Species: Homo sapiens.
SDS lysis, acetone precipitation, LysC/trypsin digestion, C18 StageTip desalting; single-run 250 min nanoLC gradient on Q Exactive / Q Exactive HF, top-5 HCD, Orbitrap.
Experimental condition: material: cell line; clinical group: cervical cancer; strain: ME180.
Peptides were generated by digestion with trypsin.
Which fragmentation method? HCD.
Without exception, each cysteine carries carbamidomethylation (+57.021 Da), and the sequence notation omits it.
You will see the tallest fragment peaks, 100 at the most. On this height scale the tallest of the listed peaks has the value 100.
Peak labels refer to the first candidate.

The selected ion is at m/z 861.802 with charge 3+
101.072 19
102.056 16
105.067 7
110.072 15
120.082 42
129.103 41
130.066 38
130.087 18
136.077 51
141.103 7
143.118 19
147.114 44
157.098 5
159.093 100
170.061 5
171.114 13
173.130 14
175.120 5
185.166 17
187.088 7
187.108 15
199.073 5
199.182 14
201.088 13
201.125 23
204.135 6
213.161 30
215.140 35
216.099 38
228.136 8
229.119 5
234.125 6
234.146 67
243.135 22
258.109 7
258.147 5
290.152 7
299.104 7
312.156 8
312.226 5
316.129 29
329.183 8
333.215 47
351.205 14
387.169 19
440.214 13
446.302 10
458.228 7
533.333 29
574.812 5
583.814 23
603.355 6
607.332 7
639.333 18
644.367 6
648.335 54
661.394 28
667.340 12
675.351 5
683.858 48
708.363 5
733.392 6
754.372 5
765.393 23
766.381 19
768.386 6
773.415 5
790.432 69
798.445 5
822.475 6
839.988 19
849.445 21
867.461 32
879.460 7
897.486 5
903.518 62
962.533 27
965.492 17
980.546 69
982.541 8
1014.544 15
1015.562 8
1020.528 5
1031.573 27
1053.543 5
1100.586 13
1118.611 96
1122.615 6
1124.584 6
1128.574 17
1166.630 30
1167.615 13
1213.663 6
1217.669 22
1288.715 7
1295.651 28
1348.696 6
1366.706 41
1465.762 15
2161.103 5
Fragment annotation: 101.072 imm(Q); 102.056 a1; 110.072 imm(H); 129.103 y1-H2O; 130.087 y1-NH3; 143.118 internal-AV-CO; 147.114 y1; 159.093 imm(W); 171.114 internal-AV; 173.130 internal-LS-CO; 185.166 internal-IV-CO; 187.108 internal-VS; 201.088 internal-EA; 201.125 internal-LS; 213.161 internal-IV; 215.140 a2; 216.099 internal-SQ; 234.146 y2; 243.135 b2; 258.109 internal-EQ; 258.147 internal-AVS; 312.156 b3-H2O; 316.129 internal-WE; 329.183 internal-SQL; 333.215 y3; 387.169 internal-WEA; 446.302 y4; 458.228 internal-SQLE; 533.333 y5; 574.812 b10-H2O^2; 583.814 b10^2; 639.333 b11-H2O^2; 644.367 y6-NH3; 648.335 b11^2; 661.394 y6; 667.340 b6; 683.858 b12^2; 733.392 b13^2; 754.372 b7; 773.415 y7-NH3; 790.432 y7; 849.445 b8-H2O; 867.461 b8; 897.486 b16^2; 903.518 y8; 962.533 b9-H2O; 980.546 b9; 1014.544 y9-NH3; 1031.573 y9; 1100.586 y10-H2O; 1118.611 y10; 1166.630 b10; 1217.669 y11; 1288.715 y12; 1295.651 b11; 1348.696 b12-H2O; 1366.706 b12; 1465.762 b13
Best match: ELSSLHSLLWEAVSQLEQSIVSK (confidence 0.99)
PTMs: none
Calculated monoisotopic mass: 2582.3592 Da
Bonds covered: 18 of 22
Protein match: Disabled homolog 2-interacting protein (DAB2IP, Q5VWQ8)